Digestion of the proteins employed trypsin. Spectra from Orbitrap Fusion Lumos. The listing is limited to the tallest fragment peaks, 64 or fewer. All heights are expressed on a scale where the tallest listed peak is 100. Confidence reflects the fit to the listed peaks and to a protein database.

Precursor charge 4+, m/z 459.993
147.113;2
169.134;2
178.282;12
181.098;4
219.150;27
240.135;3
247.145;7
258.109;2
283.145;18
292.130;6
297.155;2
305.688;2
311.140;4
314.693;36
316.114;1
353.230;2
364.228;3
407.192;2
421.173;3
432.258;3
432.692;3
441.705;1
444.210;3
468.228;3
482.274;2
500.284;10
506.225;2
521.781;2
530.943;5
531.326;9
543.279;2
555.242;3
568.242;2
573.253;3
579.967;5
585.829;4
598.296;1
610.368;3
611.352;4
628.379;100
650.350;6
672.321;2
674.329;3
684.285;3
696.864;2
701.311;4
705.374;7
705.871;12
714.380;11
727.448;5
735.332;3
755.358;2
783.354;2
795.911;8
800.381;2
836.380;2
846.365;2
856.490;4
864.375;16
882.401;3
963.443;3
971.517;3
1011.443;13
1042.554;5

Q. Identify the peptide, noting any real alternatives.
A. {"VFYQEKADEVPVREK": "99%"}

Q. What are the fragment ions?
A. 147.113 [y1] | 432.258 [y3] | 531.326 [y4] | 628.379 [y5] | 314.693 [y5++] | 727.448 [y6] | 364.228 [y6++] | 856.490 [y7] | 971.517 [y8] | 1042.554 [y9] | 521.781 [y9++] | 585.829 [y10++] | 650.350 [y11++] | 714.380 [y12++] | 795.911 [y13++] | 530.943 [y13+++] | 579.967 [y14+++] | 247.145 [b2] | 610.368 [y5-H2O] | 611.352 [y5-NH3] | 305.688 [y5-H2O++] | 705.374 [y12-H2O++] | 705.871 [y12-NH3++] | 219.150 [a2] | 258.109 [internal QE] | 283.145 [internal FY-CO] | 292.130 [internal YQ] | 311.140 [internal FY] | 316.114 [internal ADE] | 353.230 [internal PVR] | 421.173 [internal YQE] | 444.210 [internal EKAD] | 482.274 [internal PVRE] | 568.242 [internal FYQE]

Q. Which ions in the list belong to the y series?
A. y1, y3, y4, y5, y6, y7, y8, y9, y10, y11, y12, y13 and y14.

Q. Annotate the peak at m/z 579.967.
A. m/z 579.967 represents y14+++, namely the last 14 residues (FYQEKADEVPVREK), charge 3+.